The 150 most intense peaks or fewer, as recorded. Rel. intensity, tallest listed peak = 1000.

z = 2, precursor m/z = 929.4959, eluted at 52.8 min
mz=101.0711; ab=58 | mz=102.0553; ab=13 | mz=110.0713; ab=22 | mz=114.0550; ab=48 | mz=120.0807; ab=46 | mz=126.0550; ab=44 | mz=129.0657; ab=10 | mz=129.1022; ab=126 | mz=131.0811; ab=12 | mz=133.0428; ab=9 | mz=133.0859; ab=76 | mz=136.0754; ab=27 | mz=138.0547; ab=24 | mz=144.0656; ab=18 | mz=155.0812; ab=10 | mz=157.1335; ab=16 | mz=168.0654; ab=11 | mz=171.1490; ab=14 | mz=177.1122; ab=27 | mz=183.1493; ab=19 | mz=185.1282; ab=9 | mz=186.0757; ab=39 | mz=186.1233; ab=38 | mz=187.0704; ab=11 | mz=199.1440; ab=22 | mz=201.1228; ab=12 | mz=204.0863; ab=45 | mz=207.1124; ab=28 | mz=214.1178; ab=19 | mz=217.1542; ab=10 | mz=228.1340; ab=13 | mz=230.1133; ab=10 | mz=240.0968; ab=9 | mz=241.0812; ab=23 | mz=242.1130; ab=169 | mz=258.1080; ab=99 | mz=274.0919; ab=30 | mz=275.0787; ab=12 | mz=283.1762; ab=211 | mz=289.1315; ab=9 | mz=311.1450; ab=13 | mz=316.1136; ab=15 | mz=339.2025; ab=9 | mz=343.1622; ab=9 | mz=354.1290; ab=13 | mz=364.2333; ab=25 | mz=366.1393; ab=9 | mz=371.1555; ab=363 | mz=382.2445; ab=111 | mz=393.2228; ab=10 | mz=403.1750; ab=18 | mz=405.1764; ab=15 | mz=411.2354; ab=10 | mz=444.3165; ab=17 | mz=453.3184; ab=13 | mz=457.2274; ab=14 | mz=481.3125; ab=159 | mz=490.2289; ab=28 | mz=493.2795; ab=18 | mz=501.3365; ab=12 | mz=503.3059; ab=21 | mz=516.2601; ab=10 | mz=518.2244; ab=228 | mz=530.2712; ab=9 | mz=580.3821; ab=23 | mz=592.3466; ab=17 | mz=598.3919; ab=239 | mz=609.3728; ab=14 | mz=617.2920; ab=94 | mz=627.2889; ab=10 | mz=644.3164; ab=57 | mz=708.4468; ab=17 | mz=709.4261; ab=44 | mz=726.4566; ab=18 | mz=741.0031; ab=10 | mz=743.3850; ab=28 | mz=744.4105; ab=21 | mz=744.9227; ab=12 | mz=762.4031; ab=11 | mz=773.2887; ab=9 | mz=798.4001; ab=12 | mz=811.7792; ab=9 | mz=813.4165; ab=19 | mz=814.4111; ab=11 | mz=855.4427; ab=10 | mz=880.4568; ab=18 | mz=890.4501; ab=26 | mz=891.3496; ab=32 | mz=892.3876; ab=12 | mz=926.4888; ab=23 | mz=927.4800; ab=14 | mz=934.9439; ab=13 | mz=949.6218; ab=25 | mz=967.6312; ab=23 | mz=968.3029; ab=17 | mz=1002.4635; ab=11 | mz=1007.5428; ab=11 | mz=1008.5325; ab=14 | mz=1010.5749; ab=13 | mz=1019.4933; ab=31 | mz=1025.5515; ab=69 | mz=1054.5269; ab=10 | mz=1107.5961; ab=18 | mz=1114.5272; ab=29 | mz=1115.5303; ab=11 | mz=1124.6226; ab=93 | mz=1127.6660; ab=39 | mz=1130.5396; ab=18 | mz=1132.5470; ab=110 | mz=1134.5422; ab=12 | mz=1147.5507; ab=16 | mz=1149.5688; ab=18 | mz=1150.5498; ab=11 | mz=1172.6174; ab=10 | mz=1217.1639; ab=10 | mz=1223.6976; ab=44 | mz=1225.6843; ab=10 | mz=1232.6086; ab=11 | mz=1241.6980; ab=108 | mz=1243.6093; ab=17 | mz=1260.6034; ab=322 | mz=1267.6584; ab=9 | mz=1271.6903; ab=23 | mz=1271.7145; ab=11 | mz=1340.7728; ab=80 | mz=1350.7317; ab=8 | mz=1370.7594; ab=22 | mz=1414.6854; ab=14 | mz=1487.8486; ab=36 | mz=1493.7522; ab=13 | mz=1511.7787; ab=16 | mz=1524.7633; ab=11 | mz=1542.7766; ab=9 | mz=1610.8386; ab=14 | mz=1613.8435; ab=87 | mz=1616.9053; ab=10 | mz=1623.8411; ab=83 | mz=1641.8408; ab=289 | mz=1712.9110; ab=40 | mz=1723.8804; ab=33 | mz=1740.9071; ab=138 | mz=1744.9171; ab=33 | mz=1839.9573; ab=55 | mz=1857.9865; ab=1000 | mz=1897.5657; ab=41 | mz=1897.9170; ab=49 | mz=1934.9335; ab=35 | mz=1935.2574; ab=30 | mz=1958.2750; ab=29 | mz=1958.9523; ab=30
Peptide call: (ac)-AQEFVNC(cam)KIQPGKVVV - 0.99
Mods: acetylation on the N-terminus and carbamidomethylation on C7; Formula: C83H136N22O24S; Theoretical neutral mass: 1856.9819 Da; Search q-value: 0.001; Species: Homo sapiens; Neutral mass: 1856.977 Da
Fragment assignments: 101.07 is imm. Q; 102.06 is imm. E; 114.06 is b1; 120.08 is imm. F; 133.04 is imm. C(cam); 155.08 is PG internal; 186.12 is GK internal; 199.14 is y2-H2O; 214.12 is a2; 217.15 is y2; 230.11 is QE-CO internal; 240.10 is QE-H2O internal; 242.11 is b2; 258.11 is QE internal; 275.08 is NC(cam) internal; 283.18 is PGK internal; 289.13 is C(cam)K internal; 339.20 is IQP internal; 343.16 is a3; 354.13 is b3-NH3; 371.16 is b3; 382.24 is PGKV internal; 403.18 is NC(cam)K internal; 405.18 is QEF internal; 411.24 is QPGK internal; 444.32 is y4; 481.31 is PGKVV internal; 490.23 is a4; 501.34 is y5; 516.26 is NC(cam)KI internal; 518.22 is b4; 530.27 is C(cam)KIQ internal; 598.39 is y6; 617.29 is b5; 709.43 is y7-NH3; 726.46 is y7; 967.63 is y9; 1114.53 is b9-H2O; 1115.53 is b9-H2O isotope; 1127.67 is y10; 1132.55 is b9; 1232.61 is a10; 1241.70 is y11; 1260.60 is b10; 1340.77 is y12; 1414.69 is b12; 1487.85 is y13; 1524.76 is b13-H2O; 1542.78 is b13; 1613.84 is a14; 1623.84 is b14-H2O; 1641.84 is b14; 1712.91 is a15; 1723.88 is b15-NH3; 1740.91 is b15; 1857.99 is prec

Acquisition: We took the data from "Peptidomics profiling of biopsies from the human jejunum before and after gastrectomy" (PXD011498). The sample was sourced from Homo sapiens. Protease treatment was omitted before the peptides were measured. These spectra were measured on Q Exactive.